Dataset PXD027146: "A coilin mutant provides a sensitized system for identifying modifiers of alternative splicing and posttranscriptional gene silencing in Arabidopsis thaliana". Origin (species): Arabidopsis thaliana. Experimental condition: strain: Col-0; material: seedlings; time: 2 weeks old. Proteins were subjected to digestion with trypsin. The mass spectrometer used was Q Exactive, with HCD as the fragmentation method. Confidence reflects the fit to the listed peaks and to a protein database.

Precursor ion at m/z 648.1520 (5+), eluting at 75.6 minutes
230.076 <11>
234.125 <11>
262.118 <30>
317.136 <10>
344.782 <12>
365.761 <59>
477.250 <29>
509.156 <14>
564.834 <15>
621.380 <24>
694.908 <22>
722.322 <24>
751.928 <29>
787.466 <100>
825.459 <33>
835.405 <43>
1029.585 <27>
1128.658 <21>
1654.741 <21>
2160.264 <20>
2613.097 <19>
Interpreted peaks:
int(GDG)	230.076
int(FN)	262.118
y10²⁺	564.834
y11²⁺	621.380
y12²⁺	694.908
b6	722.322
y13²⁺	751.928
y7	787.466
y14²⁺	825.459
b7	835.405
y9	1029.585
y10	1128.658
Candidate peptides:
1. VSPWHDIPLTLGDGVFNFIVEIPKESKAK (prob. 0.90)
Modified residues: none
Formula: C152H234N36O42
Precursor error: -1.4 ppm
Explained intensity: 66%
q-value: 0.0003
Measured neutral mass: 3235.724 Da
Order taken from the database: V1-D6, P8-V15, E21-I22, P23-K29